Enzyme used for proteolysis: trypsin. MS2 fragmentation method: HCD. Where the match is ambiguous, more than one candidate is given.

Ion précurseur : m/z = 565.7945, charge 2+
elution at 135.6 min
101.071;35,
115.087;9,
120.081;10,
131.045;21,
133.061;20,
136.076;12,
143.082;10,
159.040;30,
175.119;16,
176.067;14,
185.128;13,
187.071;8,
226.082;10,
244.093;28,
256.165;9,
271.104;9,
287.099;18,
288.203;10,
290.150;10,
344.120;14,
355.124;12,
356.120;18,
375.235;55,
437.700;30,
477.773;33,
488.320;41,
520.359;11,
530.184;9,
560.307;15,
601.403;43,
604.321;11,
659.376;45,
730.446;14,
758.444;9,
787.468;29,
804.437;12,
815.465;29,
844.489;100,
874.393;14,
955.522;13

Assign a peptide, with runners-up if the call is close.
(carb)-DQGGELLSLR 0.99

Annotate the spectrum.
101.071: Q immonium, 131.045: a1, 159.040: b1, 175.119: y1, 187.071: internal GE, 226.082: internal GGE-H2O, 244.093: internal GGE, 287.099: b2, 288.203: y2, 344.120: b3, 375.235: y3, 477.773: y9-H2O^2, 488.320: y4, 530.184: b5, 601.403: y5, 730.446: y6, 787.468: y7, 844.489: y8, 955.522: y9-NH3